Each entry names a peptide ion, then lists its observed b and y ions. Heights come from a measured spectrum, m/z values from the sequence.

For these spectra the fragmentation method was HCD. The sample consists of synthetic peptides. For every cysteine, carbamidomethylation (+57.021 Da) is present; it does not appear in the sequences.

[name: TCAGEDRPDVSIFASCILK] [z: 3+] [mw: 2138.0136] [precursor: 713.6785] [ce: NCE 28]
#1 MZ=147.1128|INT=5 "y1"
#2 MZ=260.1969|INT=7 "y2"
#3 MZ=262.0856|INT=29 "b2"
#4 MZ=333.1227|INT=5 "b3"
#5 MZ=419.7282|INT=2 "y7^2+"
#6 MZ=501.7009|INT=2 "b9^2+"
#7 MZ=533.3116|INT=2 "y4"
#8 MZ=551.2351|INT=2 "b10^2+"
#9 MZ=594.7511|INT=5 "b11^2+"
#10 MZ=620.3436|INT=8 "y5"
#11 MZ=651.2932|INT=2 "b12^2+"
#12 MZ=691.3807|INT=13 "y6"
#13 MZ=724.8274|INT=1 "b13^2+"
#14 MZ=753.4109|INT=4 "y13^2+"
#15 MZ=810.9243|INT=7 "y14^2+"
#16 MZ=838.4492|INT=25 "y7"
#17 MZ=875.4456|INT=5 "y15^2+"
#18 MZ=903.9564|INT=45 "y16^2+"
#19 MZ=939.4749|INT=100 "y17^2+"
#20 MZ=951.5332|INT=5 "y8"
#21 MZ=1002.3945|INT=1 "b9"
#22 MZ=1019.4902|INT=6 "y18^2+"
#23 MZ=1038.5652|INT=5 "y9"
#24 MZ=1101.4629|INT=2 "b10"
#25 MZ=1137.6337|INT=2 "y10"
#26 MZ=1188.4950|INT=4 "b11"
#27 MZ=1301.5791|INT=2 "b12"

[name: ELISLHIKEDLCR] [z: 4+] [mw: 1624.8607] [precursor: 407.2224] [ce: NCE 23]
#1 MZ=335.1496|INT=2 "y2"
#2 MZ=357.5186|INT=11 "y8^3+"
#3 MZ=395.2133|INT=4 "y9^3+"
#4 MZ=424.2239|INT=100 "y10^3+"
#5 MZ=448.2337|INT=2 "y3"
#6 MZ=461.9186|INT=35 "y11^3+"
#7 MZ=467.2448|INT=4 "y7^2+"
#8 MZ=535.7742|INT=12 "y8^2+"
#9 MZ=563.2606|INT=1 "y4"
#10 MZ=592.3162|INT=3 "y9^2+"
#11 MZ=635.8323|INT=10 "y10^2+"

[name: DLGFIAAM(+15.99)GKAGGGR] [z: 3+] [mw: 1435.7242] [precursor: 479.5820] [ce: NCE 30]
#1 MZ=175.1190|INT=2 "y1"
#2 MZ=229.1183|INT=50 "b2"
#3 MZ=286.1397|INT=43 "b3"
#4 MZ=301.6721|INT=2 "y7^2+"
#5 MZ=346.1833|INT=18 "y4"
#6 MZ=375.1898|INT=18 "y8^2+"
#7 MZ=410.7083|INT=37 "y9^2+"
#8 MZ=417.2205|INT=23 "y5"
#9 MZ=433.2082|INT=6 "b4"
#10 MZ=446.2269|INT=100 "y10^2+"
#11 MZ=502.7689|INT=81 "y11^2+"
#12 MZ=545.3154|INT=8 "y6"
#13 MZ=576.3032|INT=21 "y12^2+"
#14 MZ=602.3369|INT=38 "y7"
#15 MZ=604.8138|INT=91 "y13^2+"
#16 MZ=749.3723|INT=12 "y8"
#17 MZ=820.4094|INT=22 "y9"
#18 MZ=891.4465|INT=24 "y10"

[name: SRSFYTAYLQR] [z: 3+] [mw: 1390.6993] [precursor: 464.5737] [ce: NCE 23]
#1 MZ=175.1190|INT=6 "y1"
#2 MZ=208.6344|INT=6 "y3^2+"
#3 MZ=290.1661|INT=37 "y4^2+"
#4 MZ=303.1775|INT=35 "y2"
#5 MZ=321.1557|INT=3 "b5^2+"
#6 MZ=325.6847|INT=9 "y5^2+"
#7 MZ=371.6796|INT=22 "b6^2+"
#8 MZ=376.2085|INT=8 "y6^2+"
#9 MZ=407.1981|INT=11 "b7^2+"
#10 MZ=416.2616|INT=80 "y3"
#11 MZ=478.2408|INT=22 "b4"
#12 MZ=488.7298|INT=3 "b8^2+"
#13 MZ=579.3250|INT=100 "y4"
#14 MZ=641.3042|INT=31 "b5"
#15 MZ=650.3621|INT=45 "y5"
#16 MZ=742.3519|INT=19 "b6"
#17 MZ=751.4097|INT=13 "y6"
#18 MZ=813.3890|INT=32 "b7"
#19 MZ=976.4523|INT=6 "b8"

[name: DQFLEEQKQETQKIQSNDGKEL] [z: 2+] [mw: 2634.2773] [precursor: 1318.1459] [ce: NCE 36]
#1 MZ=244.0928|INT=100 "b2"
#2 MZ=389.2395|INT=10 "y3"
#3 MZ=391.1612|INT=92 "b3"
#4 MZ=446.2609|INT=32 "y4"
#5 MZ=504.2453|INT=25 "b4"
#6 MZ=561.2878|INT=12 "y5"
#7 MZ=633.2878|INT=18 "b5"
#8 MZ=675.3308|INT=13 "y6"
#9 MZ=762.3629|INT=40 "y7"
#10 MZ=890.4214|INT=23 "y8"
#11 MZ=937.4681|INT=4 "b15^2+"
#12 MZ=1002.0056|INT=4 "y17^2+"
#13 MZ=1003.5055|INT=13 "y9"
#14 MZ=1018.4840|INT=3 "b8"
#15 MZ=1038.0056|INT=1 "b17^2+"
#16 MZ=1066.5270|INT=4 "y18^2+"
#17 MZ=1095.5190|INT=8 "b18^2+"
#18 MZ=1123.0690|INT=4 "y19^2+"
#19 MZ=1131.6005|INT=11 "y10"
#20 MZ=1146.5426|INT=8 "b9"
#21 MZ=1188.0773|INT=8 "b20^2+"
#22 MZ=1196.6031|INT=4 "y20^2+"
#23 MZ=1252.5986|INT=9 "b21^2+"
#24 MZ=1259.6591|INT=3 "y11"
#25 MZ=1260.6324|INT=3 "y21^2+"
#26 MZ=1275.5852|INT=5 "b10"
#27 MZ=1360.7067|INT=4 "y12"
#28 MZ=1376.6328|INT=2 "b11"
#29 MZ=1489.7493|INT=1 "y13"